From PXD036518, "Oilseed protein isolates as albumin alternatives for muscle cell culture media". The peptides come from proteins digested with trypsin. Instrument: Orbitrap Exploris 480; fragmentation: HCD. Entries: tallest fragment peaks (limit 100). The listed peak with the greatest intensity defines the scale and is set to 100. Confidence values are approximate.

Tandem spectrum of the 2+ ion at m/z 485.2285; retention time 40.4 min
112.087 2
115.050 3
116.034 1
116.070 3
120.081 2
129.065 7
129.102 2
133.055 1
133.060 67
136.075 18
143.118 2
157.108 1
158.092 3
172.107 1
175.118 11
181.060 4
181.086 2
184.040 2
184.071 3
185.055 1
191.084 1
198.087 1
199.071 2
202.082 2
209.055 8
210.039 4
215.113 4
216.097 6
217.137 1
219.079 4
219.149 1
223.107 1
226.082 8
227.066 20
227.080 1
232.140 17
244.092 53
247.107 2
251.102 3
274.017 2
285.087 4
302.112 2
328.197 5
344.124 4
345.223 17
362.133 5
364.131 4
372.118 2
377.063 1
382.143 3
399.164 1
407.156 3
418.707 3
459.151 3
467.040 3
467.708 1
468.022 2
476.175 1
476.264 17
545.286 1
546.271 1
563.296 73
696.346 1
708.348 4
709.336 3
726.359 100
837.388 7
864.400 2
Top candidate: DQYSMIGR (prob. 0.99)
Elemental formula: C40H64N12O14S
Monoisotopic mass: 968.4386 Da
Intensity explained: 72%
Bond coverage: 6 of 7
Observed mass: 968.442 Da
Order taken from the database: D1-Q2
Peak identities: 112.09 is Imm-R-NH3 | 136.08 is Imm-Y | 157.11 is y1-H2O+ | 158.09 is y1-NH3+ | 175.12 is y1+ | 191.08 is internal SM-CO | 215.11 is y2-NH3+ | 216.10 is a2+ | 219.08 is internal SM | 223.11 is internal YS-CO | 226.08 is b2-H2O+ | 227.07 is b2-NH3+ | 232.14 is y2+ | 244.09 is b2+ | 251.10 is internal YS | 328.20 is y3-NH3+ | 345.22 is y3+ | 364.13 is internal YSM-H2O | 382.14 is internal YSM | 407.16 is b3+ | 418.71 is y7-H2O++ | 476.18 is b4-H2O+ | 476.26 is y4+ | 545.29 is y5-H2O+ | 546.27 is y5-NH3+ | 563.30 is y5+ | 708.35 is y6-H2O+ | 709.34 is y6-NH3+ | 726.36 is y6+ | 837.39 is y7-NH3+